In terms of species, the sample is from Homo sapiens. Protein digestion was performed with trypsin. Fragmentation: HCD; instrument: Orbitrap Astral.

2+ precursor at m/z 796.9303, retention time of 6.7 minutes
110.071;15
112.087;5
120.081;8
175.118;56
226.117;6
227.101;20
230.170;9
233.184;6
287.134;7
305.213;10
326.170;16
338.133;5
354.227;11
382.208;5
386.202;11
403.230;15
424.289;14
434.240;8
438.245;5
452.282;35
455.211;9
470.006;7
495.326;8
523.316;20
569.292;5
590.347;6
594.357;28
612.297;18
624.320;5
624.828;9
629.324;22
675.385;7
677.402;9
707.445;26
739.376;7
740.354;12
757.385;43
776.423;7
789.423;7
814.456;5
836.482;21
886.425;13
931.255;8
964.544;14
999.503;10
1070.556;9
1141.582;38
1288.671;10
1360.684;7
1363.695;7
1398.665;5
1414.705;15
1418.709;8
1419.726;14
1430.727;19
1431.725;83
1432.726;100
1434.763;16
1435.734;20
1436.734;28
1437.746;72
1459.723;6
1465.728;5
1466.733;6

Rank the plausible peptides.
  (tmtpro)-FAALEQPEVER (99%)

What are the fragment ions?
y1 = 175.118, y6 = 757.385, y10 = 1141.582, b1 = 452.282, b3 = 594.357, b4 = 707.445, y5 = 629.324, b5 = 836.482, b2 = 523.316, int PE = 227.101, y5-NH3 = 612.297, int PEV = 326.170, y3 = 403.230, a1 = 424.289, b6 = 964.544, y7 = 886.425, y6-NH3 = 740.354, y3-NH3 = 386.202, cleaved tag = 305.213, y8 = 999.503, int PEVE = 455.211, y9 = 1070.556, Imm-F = 120.081, a2 = 495.326, y6-H2O = 739.376, y2-NH3 = 287.134, int QP = 226.117, Imm-R-NH3 = 112.087